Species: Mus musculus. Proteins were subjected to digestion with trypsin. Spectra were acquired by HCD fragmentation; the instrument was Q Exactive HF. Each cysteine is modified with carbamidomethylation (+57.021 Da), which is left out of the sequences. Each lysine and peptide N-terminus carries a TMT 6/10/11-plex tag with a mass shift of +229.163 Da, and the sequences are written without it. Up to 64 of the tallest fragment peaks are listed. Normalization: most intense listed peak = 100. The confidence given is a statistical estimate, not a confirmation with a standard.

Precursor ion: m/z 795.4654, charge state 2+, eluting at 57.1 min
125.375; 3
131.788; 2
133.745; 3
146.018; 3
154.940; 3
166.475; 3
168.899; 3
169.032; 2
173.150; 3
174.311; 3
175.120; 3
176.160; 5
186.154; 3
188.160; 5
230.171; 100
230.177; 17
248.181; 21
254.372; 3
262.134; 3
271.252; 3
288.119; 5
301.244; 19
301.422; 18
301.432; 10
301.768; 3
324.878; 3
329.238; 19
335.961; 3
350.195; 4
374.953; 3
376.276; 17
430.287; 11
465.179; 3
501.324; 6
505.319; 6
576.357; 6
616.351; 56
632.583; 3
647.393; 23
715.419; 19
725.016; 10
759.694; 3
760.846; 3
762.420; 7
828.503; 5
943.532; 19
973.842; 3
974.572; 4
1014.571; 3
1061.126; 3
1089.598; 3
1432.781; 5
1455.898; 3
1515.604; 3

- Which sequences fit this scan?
  VTADVIN[+0.9840]AAEK (very high, 99%)

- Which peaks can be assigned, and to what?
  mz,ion
230.171,intact tag
288.119,internal TAD
301.244,a1
329.238,b1
376.276,y1
430.287,b2
501.324,b3
505.319,y2
576.357,y3
616.351,b4
647.393,y4
715.419,b5
762.420,y5
828.503,b6
943.532,b7
974.572,y7
1014.571,b8
1089.598,y8

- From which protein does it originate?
  D-3-phosphoglycerate dehydrogenase (Phgdh, Q61753), residues 59 to 69.

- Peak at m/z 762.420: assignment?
  m/z 762.420 corresponds to y5, i.e. the last 5 residues (NAAEK), charge 1+.

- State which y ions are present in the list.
  y1, y2, y3, y4, y5, y7 and y8.

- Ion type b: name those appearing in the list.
  b1, b2, b3, b4, b5, b6, b7 and b8.